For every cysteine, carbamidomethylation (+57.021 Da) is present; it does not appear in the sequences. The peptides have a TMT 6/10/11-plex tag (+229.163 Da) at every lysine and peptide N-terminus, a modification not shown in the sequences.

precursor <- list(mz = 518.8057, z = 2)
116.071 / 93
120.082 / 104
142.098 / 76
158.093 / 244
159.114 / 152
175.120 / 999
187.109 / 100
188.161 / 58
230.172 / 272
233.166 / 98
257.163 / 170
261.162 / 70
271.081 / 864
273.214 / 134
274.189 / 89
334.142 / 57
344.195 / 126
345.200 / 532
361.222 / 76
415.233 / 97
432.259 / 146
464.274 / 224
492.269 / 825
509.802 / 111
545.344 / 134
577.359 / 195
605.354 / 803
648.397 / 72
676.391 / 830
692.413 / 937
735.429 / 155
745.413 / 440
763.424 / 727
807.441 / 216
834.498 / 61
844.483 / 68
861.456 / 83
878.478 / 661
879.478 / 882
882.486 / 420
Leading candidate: DFIASVR, 99%
PTMs: only the fixed ones; Elemental formula: C44[13C]4H78N11[15N]O13; Backbone bonds with an ion: 6 of 6; Taxon: Desulfitobacterium hafniense; Stretches of unproven order: none
Peaks accounted for:
116.071 / 93 (unassigned)
120.082 / 104 (immonium F)
142.098 / 76 (unassigned)
158.093 / 244 (y1-NH3)
159.114 / 152 (internal-SV-CO)
175.120 / 999 (y1)
187.109 / 100 (internal-SV)
188.161 / 58 (unassigned)
230.172 / 272 (tag ion)
233.166 / 98 (internal-FI-CO)
257.163 / 170 (y2-NH3)
261.162 / 70 (internal-FI)
271.081 / 864 (unassigned)
273.214 / 134 (unassigned)
274.189 / 89 (y2)
334.142 / 57 (unassigned)
344.195 / 126 (y3-NH3)
345.200 / 532 (b1)
361.222 / 76 (y3)
415.233 / 97 (y4-NH3)
432.259 / 146 (y4)
464.274 / 224 (a2)
492.269 / 825 (b2)
509.802 / 111 (p-H2O++)
545.344 / 134 (y5)
577.359 / 195 (a3)
605.354 / 803 (b3)
648.397 / 72 (a4)
676.391 / 830 (b4)
692.413 / 937 (y6)
735.429 / 155 (a5)
745.413 / 440 (b5-H2O)
763.424 / 727 (b5)
807.441 / 216 (unassigned)
834.498 / 61 (unassigned)
844.483 / 68 (b6-H2O)
861.456 / 83 (unassigned)
878.478 / 661 (unassigned)
879.478 / 882 (unassigned)
882.486 / 420 (unassigned)

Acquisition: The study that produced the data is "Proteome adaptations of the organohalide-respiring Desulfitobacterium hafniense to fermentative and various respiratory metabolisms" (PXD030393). The specimen is from Desulfitobacterium hafniense DCB-2. The sample: strain: DCB-2; material: cells; extract: OFF-Gel peptide fraction; fraction: 06. enzyme=trypsin. Setup: Orbitrap Fusion Lumos, HCD.